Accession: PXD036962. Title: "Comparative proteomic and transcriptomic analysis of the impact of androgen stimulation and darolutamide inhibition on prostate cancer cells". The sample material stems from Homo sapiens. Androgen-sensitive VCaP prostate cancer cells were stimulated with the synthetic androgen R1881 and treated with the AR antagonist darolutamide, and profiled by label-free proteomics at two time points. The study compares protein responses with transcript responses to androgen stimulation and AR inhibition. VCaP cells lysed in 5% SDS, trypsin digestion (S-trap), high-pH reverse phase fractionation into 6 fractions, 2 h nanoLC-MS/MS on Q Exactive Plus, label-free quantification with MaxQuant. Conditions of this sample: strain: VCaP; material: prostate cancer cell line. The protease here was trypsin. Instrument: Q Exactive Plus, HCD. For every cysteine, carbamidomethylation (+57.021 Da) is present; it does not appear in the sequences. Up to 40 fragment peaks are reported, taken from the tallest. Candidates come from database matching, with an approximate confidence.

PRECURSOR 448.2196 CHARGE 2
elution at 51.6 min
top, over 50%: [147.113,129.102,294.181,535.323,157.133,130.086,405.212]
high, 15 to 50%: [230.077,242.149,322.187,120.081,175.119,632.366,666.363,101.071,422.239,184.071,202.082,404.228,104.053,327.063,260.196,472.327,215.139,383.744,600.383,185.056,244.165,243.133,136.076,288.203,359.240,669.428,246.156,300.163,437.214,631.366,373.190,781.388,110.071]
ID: NDMLQFK, very high
Mods: none | Chemical formula: C39H62N10O12S | Calculated monoisotopic mass: 894.4269 Da | Precursor error: -2.6 ppm | Matched intensity: 58% | Bond coverage: 6 of 6 | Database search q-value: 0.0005 | Source protein: Sucrase-isomaltase, intestinal (SI, P14410) | Location: 1027-1033 | Observed mass: 894.425 Da
Ion assignments: 101.071 Q immonium; 104.053 M immonium; 120.081 F immonium; 129.102 y1-H2O; 130.086 y1-NH3; 147.113 y1; 202.082 a2; 230.077 b2; 242.149 internal LQ; 294.181 y2; 373.190 internal MLQ; 404.228 y3-H2O; 405.212 y3-NH3; 422.239 y3; 535.323 y4; 666.363 y5; 781.388 y6